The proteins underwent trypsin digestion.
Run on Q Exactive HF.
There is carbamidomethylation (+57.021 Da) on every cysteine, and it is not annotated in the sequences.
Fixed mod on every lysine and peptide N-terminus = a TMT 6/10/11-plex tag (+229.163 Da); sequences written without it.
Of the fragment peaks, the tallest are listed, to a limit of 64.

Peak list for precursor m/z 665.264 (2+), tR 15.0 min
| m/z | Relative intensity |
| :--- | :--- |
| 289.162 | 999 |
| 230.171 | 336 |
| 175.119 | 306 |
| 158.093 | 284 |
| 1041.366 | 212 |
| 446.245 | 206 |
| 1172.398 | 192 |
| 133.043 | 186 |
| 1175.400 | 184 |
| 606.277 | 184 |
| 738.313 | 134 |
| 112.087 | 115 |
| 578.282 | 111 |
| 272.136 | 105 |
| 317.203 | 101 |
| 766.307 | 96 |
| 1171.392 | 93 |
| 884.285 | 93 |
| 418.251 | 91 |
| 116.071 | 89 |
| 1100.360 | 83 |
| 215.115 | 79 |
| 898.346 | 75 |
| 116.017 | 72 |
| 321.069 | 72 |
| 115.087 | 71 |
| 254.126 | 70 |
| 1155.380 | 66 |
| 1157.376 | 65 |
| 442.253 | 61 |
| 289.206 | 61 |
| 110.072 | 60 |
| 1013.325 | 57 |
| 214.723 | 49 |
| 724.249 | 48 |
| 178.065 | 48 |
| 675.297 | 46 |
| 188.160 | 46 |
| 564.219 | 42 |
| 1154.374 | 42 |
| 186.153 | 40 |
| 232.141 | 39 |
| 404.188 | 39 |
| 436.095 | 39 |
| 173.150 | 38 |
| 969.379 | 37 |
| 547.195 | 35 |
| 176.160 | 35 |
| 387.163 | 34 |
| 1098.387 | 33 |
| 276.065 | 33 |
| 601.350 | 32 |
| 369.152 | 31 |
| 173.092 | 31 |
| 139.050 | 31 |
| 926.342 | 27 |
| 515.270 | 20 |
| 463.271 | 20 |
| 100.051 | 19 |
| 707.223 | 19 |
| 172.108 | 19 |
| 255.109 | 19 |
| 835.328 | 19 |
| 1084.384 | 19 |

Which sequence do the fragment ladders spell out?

The precursor sits at m/z 665.264 with charge 2+, so the neutral mass is 1328.513 Da.

The y series goes from the C-terminus, and its starting value is water plus a proton (19.018):
y1 175.119: +156.101 = R
y2 232.141: +57.022 = G
y3 289.162: +57.021 = G
y4 404.188: +115.026 = D
y5 564.219: +160.031 = C(+57.02)
y6 724.249: +160.030 = C(+57.02)
y7 884.285: +160.036 = C(+57.02)
y8 1013.325: +129.040 = E
How far from the last y ion to MH+? 316.20 = S with the terminal +229.16

Reading from the N-terminal end, the b series starts at a proton (1.007):
b1 317.203: +316.196 = S with the terminal +229.16
b2 446.245: +129.042 = E
b3 606.277: +160.032 = C(+57.02)
b4 766.307: +160.030 = C(+57.02)
b5 926.342: +160.035 = C(+57.02)
b6 1041.366: +115.024 = D
b7 1098.387: +57.021 = G
The gap from the last b ion to the whole peptide (MH+, less water) is 213.12, which corresponds to a mass that would fit G + R, or N + V

Peptide: SECCCDGGR | calculated mass: 1328.511 Da.

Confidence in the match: 99%
Fragment annotation:
  112.087 immonium R-NH3
  133.043 immonium C(cam)
  158.093 y1-NH3
  175.119 y1
  215.115 y2-NH3
  230.171 intact tag
  232.141 y2
  272.136 y3-NH3
  276.065 internal CD
  289.162 y3
  289.206 a1
  317.203 b1
  321.069 internal CC
  387.163 y4-NH3
  404.188 y4
  418.251 a2
  436.095 internal CCD
  446.245 b2
  547.195 y5-NH3
  564.219 y5
  578.282 a3
  606.277 b3
  707.223 y6-NH3
  724.249 y6
  738.313 a4
  766.307 b4
  884.285 y7
  898.346 a5
  926.342 b5
  1013.325 y8
  1041.366 b6
  1098.387 b7